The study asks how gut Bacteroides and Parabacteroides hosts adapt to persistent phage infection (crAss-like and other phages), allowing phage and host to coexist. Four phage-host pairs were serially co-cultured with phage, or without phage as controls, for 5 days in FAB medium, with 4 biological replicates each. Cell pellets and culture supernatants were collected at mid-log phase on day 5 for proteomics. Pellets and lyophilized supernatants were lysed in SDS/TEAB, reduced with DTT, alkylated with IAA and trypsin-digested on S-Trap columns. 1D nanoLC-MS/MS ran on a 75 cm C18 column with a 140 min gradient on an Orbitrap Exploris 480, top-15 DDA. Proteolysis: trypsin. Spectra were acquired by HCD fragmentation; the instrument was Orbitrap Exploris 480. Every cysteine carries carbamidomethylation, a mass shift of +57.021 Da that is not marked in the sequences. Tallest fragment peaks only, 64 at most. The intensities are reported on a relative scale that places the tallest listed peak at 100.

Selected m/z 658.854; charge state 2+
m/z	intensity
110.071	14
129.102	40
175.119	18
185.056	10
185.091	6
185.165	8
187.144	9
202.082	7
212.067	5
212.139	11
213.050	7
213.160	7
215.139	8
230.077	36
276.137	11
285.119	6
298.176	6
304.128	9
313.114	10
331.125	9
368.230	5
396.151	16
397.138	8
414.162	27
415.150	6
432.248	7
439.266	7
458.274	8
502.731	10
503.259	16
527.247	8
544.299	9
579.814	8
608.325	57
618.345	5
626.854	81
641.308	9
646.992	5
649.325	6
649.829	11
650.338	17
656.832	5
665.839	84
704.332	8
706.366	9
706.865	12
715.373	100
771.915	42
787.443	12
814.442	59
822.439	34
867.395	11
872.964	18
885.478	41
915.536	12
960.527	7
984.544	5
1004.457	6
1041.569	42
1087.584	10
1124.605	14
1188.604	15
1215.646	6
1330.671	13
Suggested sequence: KM[Oxidation]GVAPTISGPSR (secure, 99%)
Modifications: oxidation on M2 | Elemental formula: C55H97N17O18S | Matched intensity: 30% | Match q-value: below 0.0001 | Observed mass: 1315.693 Da | Stretches of unproven order: P6-I8, S9-S12
Peak annotations:
m/z 175.12: y1
m/z 212.14: b2-CH4SO
m/z 276.14: b2
m/z 368.23: b4-CH4SO
m/z 439.27: b5-CH4SO
m/z 503.26: b5
m/z 626.85: precursor-CH4SO++
m/z 650.34: precursor-NH3++
m/z 814.44: b8
m/z 885.48: y9
m/z 984.54: y10
m/z 1041.57: y11
m/z 1124.61: y12-CH4SO
m/z 1188.60: y12